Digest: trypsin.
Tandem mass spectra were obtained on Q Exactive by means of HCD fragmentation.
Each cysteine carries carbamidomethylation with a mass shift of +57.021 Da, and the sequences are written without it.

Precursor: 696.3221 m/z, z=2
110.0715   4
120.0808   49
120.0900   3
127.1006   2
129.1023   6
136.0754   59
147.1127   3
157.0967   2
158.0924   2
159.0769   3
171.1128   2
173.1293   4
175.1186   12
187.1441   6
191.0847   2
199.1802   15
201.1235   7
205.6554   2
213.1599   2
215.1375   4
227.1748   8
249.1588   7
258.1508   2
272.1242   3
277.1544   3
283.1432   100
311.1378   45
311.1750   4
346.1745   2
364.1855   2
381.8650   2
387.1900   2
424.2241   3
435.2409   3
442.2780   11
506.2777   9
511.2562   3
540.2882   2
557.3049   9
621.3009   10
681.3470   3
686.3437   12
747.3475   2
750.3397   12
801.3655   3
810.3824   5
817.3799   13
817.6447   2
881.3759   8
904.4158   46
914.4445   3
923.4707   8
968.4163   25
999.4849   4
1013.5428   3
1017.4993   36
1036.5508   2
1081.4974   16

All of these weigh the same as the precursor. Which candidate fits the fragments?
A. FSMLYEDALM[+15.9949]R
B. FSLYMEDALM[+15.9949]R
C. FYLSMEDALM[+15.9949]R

C (FYLSMEDALM[+15.9949]R).

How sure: very strong
Fragment ions: 120.0808 [immonium F], 136.0754 [immonium Y], 158.0924 [y1-NH3], 173.1293 [int LS-CO], 175.1186 [y1], 201.1235 [int LS], 249.1588 [int YL-CO], 277.1544 [int YL], 283.1432 [a2], 311.1378 [b2], 346.1745 [int YLS-H2O], 364.1855 [int YLS], 424.2241 [b3], 435.2409 [y3], 442.2780 [y4-CH4SO], 506.2777 [y4], 511.2562 [b4], 557.3049 [y5-CH4SO], 621.3009 [y5], 686.3437 [y6-CH4SO], 750.3397 [y6], 817.3799 [y7-CH4SO], 881.3759 [y7], 904.4158 [y8-CH4SO], 968.4163 [y8], 1017.4993 [y9-CH4SO], 1081.4974 [y9]